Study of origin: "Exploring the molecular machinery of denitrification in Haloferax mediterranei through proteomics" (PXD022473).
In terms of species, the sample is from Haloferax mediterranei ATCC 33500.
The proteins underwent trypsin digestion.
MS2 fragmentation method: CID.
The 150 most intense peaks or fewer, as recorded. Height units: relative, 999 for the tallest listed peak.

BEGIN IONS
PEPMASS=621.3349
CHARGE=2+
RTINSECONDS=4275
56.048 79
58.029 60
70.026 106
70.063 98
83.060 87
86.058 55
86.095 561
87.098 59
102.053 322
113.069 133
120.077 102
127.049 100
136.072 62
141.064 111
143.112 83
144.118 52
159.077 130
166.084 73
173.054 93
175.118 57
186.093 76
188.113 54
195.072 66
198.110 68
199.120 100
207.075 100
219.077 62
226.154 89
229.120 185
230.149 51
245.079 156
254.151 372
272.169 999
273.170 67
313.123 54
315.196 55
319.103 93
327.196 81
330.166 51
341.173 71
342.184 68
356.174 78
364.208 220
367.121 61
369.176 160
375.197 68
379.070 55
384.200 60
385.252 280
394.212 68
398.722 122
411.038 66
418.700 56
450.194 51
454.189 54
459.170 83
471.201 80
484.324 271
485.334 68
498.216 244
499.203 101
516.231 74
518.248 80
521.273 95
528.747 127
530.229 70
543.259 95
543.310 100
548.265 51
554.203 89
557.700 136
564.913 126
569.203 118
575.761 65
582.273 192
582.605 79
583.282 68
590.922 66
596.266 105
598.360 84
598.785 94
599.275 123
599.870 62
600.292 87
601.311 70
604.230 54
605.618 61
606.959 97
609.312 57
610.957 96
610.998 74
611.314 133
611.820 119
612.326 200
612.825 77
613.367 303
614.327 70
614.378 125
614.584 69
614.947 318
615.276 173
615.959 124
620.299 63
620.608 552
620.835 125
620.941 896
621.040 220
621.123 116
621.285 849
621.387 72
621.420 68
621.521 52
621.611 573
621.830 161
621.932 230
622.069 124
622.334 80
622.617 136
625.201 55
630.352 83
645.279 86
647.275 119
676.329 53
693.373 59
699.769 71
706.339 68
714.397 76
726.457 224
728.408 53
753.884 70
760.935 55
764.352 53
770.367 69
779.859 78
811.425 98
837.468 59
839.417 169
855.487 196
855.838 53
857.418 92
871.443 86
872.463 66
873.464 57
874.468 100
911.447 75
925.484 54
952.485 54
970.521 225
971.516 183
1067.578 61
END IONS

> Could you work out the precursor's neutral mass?
Take the m/z, subtract 1.00728, multiply what remains by 2, and you get 1240.655 Da.

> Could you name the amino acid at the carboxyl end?
Arginine, R.

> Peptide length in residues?
The peptide has 11 residues.

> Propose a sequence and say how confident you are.
GTLDELEVIPR (prob. 0.90)

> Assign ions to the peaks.
immonium P (70.063); immonium L/I (86.095); immonium L/I isotope (87.098); b2-H2O+ (141.064); b2+ (159.077); y1+ (175.118); b3-H2O+ (254.151); y2+ (272.169); y2+ isotope (273.170); TLD internal (330.166); b4-H2O+ (369.176); y3+ (385.252); y4+ (484.324); b5-H2O+ (498.216); b5+ (516.231); b6-H2O+ (611.314); precursor-H2O++ (612.326); precursor-H2O++ isotope (612.825); y5+ (613.367); y6+ (726.457); y7-H2O+ (837.468); b8-H2O+ (839.417); y7+ (855.487); b8+ (857.418); b9-H2O+ (952.485); b9+ (970.521); b9+ isotope (971.516); b10+ (1067.578)